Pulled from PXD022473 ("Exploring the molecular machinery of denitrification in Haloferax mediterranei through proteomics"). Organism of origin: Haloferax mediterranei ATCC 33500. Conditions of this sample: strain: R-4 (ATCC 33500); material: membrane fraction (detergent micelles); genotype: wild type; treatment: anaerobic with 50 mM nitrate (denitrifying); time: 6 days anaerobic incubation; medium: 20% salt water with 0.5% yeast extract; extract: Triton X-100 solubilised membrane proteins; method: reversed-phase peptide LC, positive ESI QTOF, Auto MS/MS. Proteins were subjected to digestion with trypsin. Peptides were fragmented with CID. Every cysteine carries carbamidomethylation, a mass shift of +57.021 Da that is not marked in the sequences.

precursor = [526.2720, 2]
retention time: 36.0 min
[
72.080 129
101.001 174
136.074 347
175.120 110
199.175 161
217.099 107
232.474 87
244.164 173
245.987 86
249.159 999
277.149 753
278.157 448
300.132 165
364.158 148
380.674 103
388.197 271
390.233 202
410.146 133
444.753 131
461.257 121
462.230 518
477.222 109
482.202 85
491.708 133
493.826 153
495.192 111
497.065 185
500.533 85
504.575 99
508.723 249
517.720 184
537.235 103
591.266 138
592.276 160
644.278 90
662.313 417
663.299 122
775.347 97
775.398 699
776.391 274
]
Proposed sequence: YILAEGTER - 99%
Modifications: none
Formula: C46H74N12O16
Monoisotopic mass: 1050.5346 Da
Bond coverage: 5 of 8
Observed mass: 1050.529 Da
Stretches of unproven order: Y1-I2, G6-E8
Ion assignments:
* 136.074 = Imm-Y
* 175.120 = y1
* 249.159 = a2
* 277.149 = b2
* 388.197 = y7^2
* 390.233 = b3
* 462.230 = y4
* 591.266 = y5
* 662.313 = y6
* 775.398 = y7